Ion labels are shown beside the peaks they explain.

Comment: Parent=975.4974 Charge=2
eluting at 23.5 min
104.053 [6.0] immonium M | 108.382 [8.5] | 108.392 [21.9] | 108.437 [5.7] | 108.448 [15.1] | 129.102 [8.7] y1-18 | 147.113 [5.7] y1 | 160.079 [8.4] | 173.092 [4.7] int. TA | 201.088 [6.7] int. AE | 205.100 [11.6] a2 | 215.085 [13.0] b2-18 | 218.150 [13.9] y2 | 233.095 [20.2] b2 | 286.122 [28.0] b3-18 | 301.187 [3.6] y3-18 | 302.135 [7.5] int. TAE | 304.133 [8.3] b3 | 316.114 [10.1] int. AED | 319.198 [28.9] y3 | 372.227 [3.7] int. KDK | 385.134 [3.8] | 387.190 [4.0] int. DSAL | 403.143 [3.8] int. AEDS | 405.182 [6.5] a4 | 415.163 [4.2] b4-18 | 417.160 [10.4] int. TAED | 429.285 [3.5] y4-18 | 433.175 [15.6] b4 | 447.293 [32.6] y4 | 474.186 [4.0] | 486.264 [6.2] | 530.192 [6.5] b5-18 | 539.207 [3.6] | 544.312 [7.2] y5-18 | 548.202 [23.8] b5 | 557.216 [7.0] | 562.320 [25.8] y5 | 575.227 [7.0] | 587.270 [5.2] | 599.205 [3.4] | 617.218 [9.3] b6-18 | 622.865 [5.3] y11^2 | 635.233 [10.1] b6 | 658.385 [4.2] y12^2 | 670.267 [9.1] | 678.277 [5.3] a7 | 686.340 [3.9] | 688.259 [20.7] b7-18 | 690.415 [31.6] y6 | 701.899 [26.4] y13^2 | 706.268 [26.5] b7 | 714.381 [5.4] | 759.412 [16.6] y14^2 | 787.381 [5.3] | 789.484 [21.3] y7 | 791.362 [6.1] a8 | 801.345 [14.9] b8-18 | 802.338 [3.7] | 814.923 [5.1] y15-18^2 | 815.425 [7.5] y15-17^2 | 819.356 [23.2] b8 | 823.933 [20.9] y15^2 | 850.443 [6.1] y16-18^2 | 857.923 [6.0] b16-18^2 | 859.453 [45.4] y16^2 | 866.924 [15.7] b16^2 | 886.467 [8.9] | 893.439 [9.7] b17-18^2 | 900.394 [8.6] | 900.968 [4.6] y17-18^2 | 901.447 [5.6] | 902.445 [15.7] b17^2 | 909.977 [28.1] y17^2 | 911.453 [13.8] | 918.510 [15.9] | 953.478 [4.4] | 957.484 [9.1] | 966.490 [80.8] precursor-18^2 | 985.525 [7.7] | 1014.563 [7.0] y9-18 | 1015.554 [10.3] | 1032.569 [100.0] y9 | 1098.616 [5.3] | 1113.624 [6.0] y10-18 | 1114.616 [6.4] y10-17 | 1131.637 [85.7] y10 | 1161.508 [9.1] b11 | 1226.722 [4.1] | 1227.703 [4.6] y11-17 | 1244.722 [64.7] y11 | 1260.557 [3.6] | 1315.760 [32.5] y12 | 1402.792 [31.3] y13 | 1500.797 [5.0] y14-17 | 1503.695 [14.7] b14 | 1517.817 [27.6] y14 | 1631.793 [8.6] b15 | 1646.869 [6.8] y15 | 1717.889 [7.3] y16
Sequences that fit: {"MTAEDSALVNEVKDKTAK": "99%"}
Precursor mass error: +1.4 ppm | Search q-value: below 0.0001 | Protein match: Tetratricopeptide TPR_2 repeat protein (Amuc_0544, B2UP12) | Measured neutral mass: 1948.980 Da

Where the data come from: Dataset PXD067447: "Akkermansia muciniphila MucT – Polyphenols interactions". Organism of origin: Akkermansia muciniphila ATCC BAA-835. Recorded for this sample: strain: MucT (ATCC BAA-835); material: cells; medium: basal medium; treatment: vehicle control; time: 12 h. Peptides were produced with trypsin as the protease. The peptide ions were fragmented by HCD; the mass spectrometer was Orbitrap Exploris 480.